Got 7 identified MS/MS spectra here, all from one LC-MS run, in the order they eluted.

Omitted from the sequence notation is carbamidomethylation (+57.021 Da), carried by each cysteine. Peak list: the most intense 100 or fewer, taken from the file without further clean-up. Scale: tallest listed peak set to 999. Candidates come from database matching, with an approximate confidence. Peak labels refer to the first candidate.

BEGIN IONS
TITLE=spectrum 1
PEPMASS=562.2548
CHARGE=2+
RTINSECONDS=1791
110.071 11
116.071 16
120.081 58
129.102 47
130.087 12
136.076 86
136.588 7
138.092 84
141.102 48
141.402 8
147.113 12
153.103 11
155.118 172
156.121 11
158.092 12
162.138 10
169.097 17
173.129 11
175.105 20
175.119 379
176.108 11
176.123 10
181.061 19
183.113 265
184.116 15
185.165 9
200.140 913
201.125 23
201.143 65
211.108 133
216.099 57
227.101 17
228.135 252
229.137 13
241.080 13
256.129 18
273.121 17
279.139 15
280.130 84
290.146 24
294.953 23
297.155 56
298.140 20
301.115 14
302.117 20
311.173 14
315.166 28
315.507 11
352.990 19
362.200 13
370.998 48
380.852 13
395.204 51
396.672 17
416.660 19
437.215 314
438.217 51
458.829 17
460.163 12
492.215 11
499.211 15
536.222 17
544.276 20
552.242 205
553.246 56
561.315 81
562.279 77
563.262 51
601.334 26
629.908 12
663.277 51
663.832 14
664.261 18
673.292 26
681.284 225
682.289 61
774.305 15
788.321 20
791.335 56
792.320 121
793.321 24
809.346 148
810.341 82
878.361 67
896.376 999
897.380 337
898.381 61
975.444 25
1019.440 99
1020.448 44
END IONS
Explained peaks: 896.376 (y7); 200.140 (a2); 175.119 (y1); 897.380 (y7+i); 437.215 (y3); 183.113 (internal LS-H2O); 228.135 (b2); 681.284 (y5); 552.242 (y4); 809.346 (y6); 211.108 (b2-NH3); 792.320 (y6-NH3); 878.361 (y7-H2O); 201.143 (a2+i); 682.289 (y5+i); 898.381 (y7+2i); 120.081 (imm(F)); 216.099 (internal SQ); 297.155 (b3-H2O); 791.335 (y6-H2O); 553.246 (y4+i); 438.217 (y3+i); 663.277 (y5-H2O); 315.166 (b3); 290.146 (y2); 793.321 (y6-NH3+i); 201.125 (internal LS); 298.140 (b3-NH3); 664.261 (y5-NH3); 273.121 (y2-NH3); 184.116 (internal LS-H2O+i); 229.137 (b2+i); 158.092 (y1-NH3); 173.129 (internal LS-CO); 176.123 (y1+i)
Suggested sequence: NLSQEDFDR
Assignment confidence: very strong, 99%

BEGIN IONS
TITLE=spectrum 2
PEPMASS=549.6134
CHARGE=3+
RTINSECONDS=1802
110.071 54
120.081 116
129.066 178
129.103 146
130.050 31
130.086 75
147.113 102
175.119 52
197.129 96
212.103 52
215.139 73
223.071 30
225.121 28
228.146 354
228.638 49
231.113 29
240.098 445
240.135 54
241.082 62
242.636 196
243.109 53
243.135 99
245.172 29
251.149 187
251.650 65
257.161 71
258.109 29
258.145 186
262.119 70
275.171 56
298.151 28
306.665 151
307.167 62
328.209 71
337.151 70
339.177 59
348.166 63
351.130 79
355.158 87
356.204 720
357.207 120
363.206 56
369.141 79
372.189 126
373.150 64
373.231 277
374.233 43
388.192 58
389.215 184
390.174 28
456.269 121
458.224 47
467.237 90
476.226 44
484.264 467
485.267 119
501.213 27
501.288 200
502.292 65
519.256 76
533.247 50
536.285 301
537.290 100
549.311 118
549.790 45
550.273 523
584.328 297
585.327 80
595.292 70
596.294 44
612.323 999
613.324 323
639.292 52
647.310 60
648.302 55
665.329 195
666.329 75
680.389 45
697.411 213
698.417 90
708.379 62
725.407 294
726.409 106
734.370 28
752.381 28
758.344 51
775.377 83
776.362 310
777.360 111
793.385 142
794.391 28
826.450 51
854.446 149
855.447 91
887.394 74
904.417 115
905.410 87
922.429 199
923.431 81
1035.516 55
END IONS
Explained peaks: 612.323 (b5); 356.204 (b3); 484.264 (b4); 240.098 (internal EQ-H2O); 228.146 (b2); 613.324 (b5+i); 776.362 (y6-NH3); 536.285 (y4); 584.328 (a5); 725.407 (b6); 697.411 (a6); 922.429 (y7); 242.636 (b4²⁺); 665.329 (y5); 258.145 (y2-NH3); 389.215 (y3); 306.665 (b5²⁺); 854.446 (b7); 129.103 (y1-H2O); 793.385 (y6); 372.189 (y3-NH3); 456.269 (a4); 357.207 (b3+i); 485.267 (b4+i); 120.081 (imm(F)); 904.417 (y7-H2O); 777.360 (y6-NH3+i); 726.409 (b6+i); 147.113 (y1); 537.290 (y4+i); 243.135 (internal LE); 855.447 (b7+i); 467.237 (b4-NH3); 698.417 (a6+i); 775.377 (y6-H2O); 923.431 (y7+i); 585.327 (a5+i); 519.256 (y4-NH3); 666.329 (y5+i); 130.086 (y1-NH3); 215.139 (internal LE-CO); 328.209 (a3); 257.161 (y2-H2O); 262.119 (internal FN); 595.292 (b5-NH3); 307.167 (b5²⁺+i); 708.379 (b6-NH3); 647.310 (y5-H2O); 339.177 (b3-NH3); 388.192 (y6-H2O²⁺); 275.171 (y2); 363.206 (b6²⁺); 1035.516 (y8); 648.302 (y5-NH3); 243.109 (internal NQ); 826.450 (a7); 596.294 (b5-NH3+i); 258.109 (internal EQ); 298.151 (b5-NH3²⁺); 794.391 (y6+i)
Suggested sequence: RAQQQLEQEFNQK
Assignment confidence: very strong, 99%

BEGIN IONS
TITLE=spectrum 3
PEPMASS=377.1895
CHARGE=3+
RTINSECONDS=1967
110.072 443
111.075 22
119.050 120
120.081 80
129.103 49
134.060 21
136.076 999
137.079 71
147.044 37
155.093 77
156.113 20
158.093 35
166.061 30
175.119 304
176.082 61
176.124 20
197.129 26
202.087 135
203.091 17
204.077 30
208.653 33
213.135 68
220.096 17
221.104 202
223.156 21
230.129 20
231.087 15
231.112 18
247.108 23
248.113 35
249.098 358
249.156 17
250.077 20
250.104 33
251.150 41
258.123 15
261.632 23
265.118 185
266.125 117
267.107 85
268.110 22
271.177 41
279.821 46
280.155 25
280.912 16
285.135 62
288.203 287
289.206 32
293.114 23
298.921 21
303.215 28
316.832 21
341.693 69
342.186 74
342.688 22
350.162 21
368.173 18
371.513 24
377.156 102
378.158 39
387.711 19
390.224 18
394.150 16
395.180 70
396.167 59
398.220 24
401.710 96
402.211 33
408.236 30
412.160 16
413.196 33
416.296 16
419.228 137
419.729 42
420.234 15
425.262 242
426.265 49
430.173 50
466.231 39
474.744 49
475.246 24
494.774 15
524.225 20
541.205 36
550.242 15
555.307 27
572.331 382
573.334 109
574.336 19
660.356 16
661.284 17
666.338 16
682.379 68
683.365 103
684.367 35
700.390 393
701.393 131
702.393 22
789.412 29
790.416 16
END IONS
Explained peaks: 136.076 (imm(Y)); 110.072 (imm(H)); 700.390 (y5); 572.331 (y4); 249.098 (internal EH-H2O); 175.119 (y1); 288.203 (y2); 425.262 (y3); 265.118 (a2); 419.228 (y6²⁺); 701.393 (y5+i); 266.125 (internal HQ); 573.334 (y4+i); 683.365 (y5-NH3); 267.107 (internal EH); 120.081 (imm(F)); 342.186 (y5-NH3²⁺); 137.079 (imm(Y)+i); 213.135 (y3²⁺); 285.135 (internal FH); 430.173 (b3); 474.744 (y7-H2O²⁺); 426.265 (y3+i); 279.821 (y6³⁺); 419.729 (y6²⁺+i); 271.177 (y2-NH3); 251.150 (internal HL); 541.205 (b4-NH3); 158.093 (y1-NH3); 684.367 (y5-NH3+i); 250.104 (internal EH-H2O+i); 413.196 (internal HQF); 289.206 (y2+i); 408.236 (y3-NH3); 555.307 (y4-NH3); 280.155 (y6³⁺+i); 398.220 (internal FHL); 475.246 (y7-H2O²⁺+i); 371.513 (prec-NH3³⁺); 293.114 (b2); 268.110 (internal EH+i); 342.688 (y5-NH3²⁺+i); 702.393 (y5+2i); 111.075 (imm(H)+i); 223.156 (internal HL-CO); 176.124 (y1+i); 574.336 (y4+2i); 412.160 (b3-H2O); 420.234 (y6²⁺+2i)
Suggested sequence: YEHQFHLR
Assignment confidence: very strong, 99%

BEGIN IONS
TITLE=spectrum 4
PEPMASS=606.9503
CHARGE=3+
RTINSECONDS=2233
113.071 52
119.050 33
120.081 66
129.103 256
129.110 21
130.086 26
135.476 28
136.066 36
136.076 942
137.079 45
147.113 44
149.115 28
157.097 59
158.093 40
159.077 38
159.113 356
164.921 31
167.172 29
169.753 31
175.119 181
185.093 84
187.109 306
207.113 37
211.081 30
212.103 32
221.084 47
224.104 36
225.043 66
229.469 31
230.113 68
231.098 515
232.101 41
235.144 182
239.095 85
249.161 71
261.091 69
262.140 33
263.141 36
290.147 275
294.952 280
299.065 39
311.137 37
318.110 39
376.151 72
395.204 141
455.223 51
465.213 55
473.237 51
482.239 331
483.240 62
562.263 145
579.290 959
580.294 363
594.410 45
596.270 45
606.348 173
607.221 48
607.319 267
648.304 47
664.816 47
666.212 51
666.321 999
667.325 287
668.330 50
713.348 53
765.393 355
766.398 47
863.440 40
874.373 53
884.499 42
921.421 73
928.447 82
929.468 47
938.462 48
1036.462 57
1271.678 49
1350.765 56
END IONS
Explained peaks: 666.321 (y6); 579.290 (y5); 136.076 (imm(Y)); 580.294 (y5+i); 159.113 (a2); 765.393 (y7); 482.239 (y4); 187.109 (b2); 667.325 (y6+i); 290.147 (y5²⁺); 235.144 (internal YV-CO); 175.119 (y1); 562.263 (y5-NH3); 395.204 (y3); 185.093 (internal SP); 928.447 (y8); 261.091 (internal ME); 230.113 (internal TQ); 483.240 (y4+i); 157.097 (internal SP-CO); 465.213 (y4-NH3); 874.373 (b9-NH3); 455.223 (b5-H2O); 473.237 (b5); 668.330 (y6+2i); 648.304 (y6-H2O); 766.398 (y7+i); 137.079 (imm(Y)+i); 158.093 (y1-NH3); 318.110 (internal GME); 159.077 (internal SA); 263.141 (internal YV); 212.103 (internal TQ-H2O)
Suggested sequence: SVTQGMESAYVSPSGYR
Assignment confidence: very strong, 99%

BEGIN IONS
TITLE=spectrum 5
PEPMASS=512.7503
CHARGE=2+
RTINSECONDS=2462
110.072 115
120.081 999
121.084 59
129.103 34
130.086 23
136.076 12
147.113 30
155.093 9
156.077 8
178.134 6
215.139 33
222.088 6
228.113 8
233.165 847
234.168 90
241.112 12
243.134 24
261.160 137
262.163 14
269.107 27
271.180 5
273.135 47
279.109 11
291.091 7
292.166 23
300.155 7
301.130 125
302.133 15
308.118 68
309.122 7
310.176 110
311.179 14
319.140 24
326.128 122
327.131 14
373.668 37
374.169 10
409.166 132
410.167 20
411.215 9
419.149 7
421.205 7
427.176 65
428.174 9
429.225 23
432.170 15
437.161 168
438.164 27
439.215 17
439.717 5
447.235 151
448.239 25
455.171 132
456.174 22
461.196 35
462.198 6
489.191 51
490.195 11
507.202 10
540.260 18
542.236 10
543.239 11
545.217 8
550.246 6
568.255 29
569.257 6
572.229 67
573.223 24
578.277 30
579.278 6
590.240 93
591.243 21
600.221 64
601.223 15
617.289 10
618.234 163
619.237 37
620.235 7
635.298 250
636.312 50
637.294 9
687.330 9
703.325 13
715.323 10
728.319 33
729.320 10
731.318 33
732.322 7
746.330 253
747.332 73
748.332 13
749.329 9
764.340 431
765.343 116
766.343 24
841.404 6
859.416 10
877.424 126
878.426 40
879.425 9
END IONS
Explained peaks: 120.081 (imm(F)); 233.165 (a2); 764.340 (y6); 746.330 (y6-H2O); 635.298 (y5); 447.235 (y3); 261.160 (b2); 455.171 (internal EGMH); 877.424 (y7); 301.130 (internal HY); 326.128 (internal GMH); 765.343 (y6+i); 110.072 (imm(H)); 310.176 (y2); 234.168 (a2+i); 747.332 (y6-H2O+i); 121.084 (imm(F)+i); 489.191 (internal GMHY); 273.135 (internal HY-CO); 878.426 (y7+i); 373.668 (y6-H2O²⁺); 129.103 (y1-H2O); 215.139 (internal LE-CO); 147.113 (y1); 578.277 (y4); 269.107 (internal MH); 448.239 (y3+i); 766.343 (y6+2i); 243.134 (internal LE); 429.225 (y3-H2O); 130.086 (y1-NH3); 292.166 (y2-H2O); 456.174 (internal EGMH+i); 439.215 (y7²⁺); 432.170 (internal MHY); 302.133 (internal HY+i); 311.179 (y2+i); 262.163 (b2+i); 327.131 (internal GMH+i); 748.332 (y6-H2O+2i); 136.076 (imm(Y)); 241.112 (internal MH-CO); 490.195 (internal GMHY+i); 374.169 (y6-H2O²⁺+i); 859.416 (y7-H2O); 715.323 (b6); 879.425 (y7+2i); 687.330 (a6); 749.329 (y6-H2O+3i); 300.155 (internal LEG); 579.278 (y4+i); 439.717 (y7²⁺+i)
Suggested sequence: FLEGMHYK
Assignment confidence: very strong, 99%

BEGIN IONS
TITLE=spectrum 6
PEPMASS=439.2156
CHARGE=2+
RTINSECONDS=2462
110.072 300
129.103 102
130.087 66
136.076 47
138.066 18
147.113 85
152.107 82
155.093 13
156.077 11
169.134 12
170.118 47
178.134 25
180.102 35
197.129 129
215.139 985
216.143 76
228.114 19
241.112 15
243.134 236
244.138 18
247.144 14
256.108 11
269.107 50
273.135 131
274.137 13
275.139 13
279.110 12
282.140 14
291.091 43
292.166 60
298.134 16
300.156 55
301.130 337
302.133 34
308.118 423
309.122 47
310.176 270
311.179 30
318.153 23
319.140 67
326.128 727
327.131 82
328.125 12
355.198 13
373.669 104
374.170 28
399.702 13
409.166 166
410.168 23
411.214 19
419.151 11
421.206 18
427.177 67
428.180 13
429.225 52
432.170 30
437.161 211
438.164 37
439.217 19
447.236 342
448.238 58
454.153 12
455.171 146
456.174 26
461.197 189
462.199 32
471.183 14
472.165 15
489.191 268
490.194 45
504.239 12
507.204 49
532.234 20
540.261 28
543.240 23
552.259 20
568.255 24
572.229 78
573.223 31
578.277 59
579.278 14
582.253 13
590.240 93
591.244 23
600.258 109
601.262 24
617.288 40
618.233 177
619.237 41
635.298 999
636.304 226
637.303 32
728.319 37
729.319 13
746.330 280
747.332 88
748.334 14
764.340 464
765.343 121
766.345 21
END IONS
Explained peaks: 635.298 (y5); 215.139 (a2); 326.128 (internal GMH); 764.340 (y6); 447.236 (y3); 301.130 (internal HY); 110.072 (imm(H)); 746.330 (y6-H2O); 310.176 (y2); 489.191 (internal GMHY); 243.134 (b2); 636.304 (y5+i); 455.171 (internal EGMH); 273.135 (internal HY-CO); 765.343 (y6+i); 373.669 (y6-H2O²⁺); 129.103 (y1-H2O); 747.332 (y6-H2O+i); 147.113 (y1); 327.131 (internal GMH+i); 216.143 (a2+i); 130.087 (y1-NH3); 292.166 (y2-H2O); 578.277 (y4); 448.238 (y3+i); 300.156 (b3); 429.225 (y3-H2O); 269.107 (internal MH); 136.076 (imm(Y)); 490.194 (internal GMHY+i); 302.133 (internal HY+i); 637.303 (y5+2i); 432.170 (internal MHY); 311.179 (y2+i); 374.170 (y6-H2O²⁺+i); 540.261 (a5); 456.174 (internal EGMH+i); 568.255 (b5); 318.153 (y5²⁺); 766.345 (y6+2i); 439.217 (prec²⁺); 244.138 (b2+i); 241.112 (internal MH-CO); 748.334 (y6-H2O+2i); 579.278 (y4+i); 274.137 (internal HY-CO+i)
Suggested sequence: LEGMHYK
Assignment confidence: very strong, 99%

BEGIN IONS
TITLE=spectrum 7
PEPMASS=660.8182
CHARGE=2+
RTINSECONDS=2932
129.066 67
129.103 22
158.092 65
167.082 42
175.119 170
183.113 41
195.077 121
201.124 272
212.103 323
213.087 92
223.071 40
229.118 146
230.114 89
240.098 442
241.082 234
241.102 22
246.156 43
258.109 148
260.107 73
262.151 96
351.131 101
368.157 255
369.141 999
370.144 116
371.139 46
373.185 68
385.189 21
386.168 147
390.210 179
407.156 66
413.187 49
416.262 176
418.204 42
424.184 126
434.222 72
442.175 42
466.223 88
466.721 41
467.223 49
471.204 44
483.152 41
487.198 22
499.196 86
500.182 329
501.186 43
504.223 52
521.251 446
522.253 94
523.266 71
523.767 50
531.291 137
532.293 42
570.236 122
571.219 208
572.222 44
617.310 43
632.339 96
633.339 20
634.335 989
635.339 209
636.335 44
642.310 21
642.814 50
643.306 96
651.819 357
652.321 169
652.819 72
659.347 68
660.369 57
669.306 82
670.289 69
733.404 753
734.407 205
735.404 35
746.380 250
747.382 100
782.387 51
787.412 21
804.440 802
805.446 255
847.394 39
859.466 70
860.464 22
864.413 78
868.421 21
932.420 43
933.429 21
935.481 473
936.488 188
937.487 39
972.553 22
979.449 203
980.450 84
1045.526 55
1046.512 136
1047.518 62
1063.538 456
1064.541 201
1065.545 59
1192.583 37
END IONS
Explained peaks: 369.141 (b3-NH3); 634.335 (y5); 804.440 (y7); 733.404 (y6); 935.481 (y8); 1063.538 (y9); 521.251 (y4); 240.098 (b2-H2O); 651.819 (prec-H2O²⁺); 500.182 (b4-NH3); 368.157 (b3-H2O); 805.446 (y7+i); 241.082 (b2-NH3); 635.339 (y5+i); 571.219 (b5-NH3); 734.407 (y6+i); 1064.541 (y9+i); 936.488 (y8+i); 390.210 (y3); 175.119 (y1); 652.321 (prec-H2O²⁺+i); 258.109 (b2); 386.168 (b3); 1046.512 (y9-NH3); 570.236 (b5-H2O); 370.144 (b3-NH3+i); 262.151 (y2); 522.253 (y4+i); 230.114 (a2); 499.196 (b4-H2O); 669.306 (b6-H2O); 260.107 (internal QM); 652.819 (prec-H2O²⁺+2i); 523.266 (y9-H2O²⁺); 670.289 (b6-NH3); 373.185 (y3-NH3); 158.092 (y1-NH3); 1047.518 (y9-NH3+i); 1065.545 (y9+2i); 1045.526 (y9-H2O); 504.223 (y4-NH3); 782.387 (b7-H2O); 523.767 (y9-H2O²⁺+i); 572.222 (b5-NH3+i); 501.186 (b4-NH3+i); 617.310 (y5-NH3); 937.487 (y8+2i); 1192.583 (y10); 241.102 (b2-H2O+i); 787.412 (y7-NH3)
Suggested sequence: QEQMAVLMQSR
Assignment confidence: strong, 90%

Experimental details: The specimen is from Homo sapiens. Fragmentation by HCD.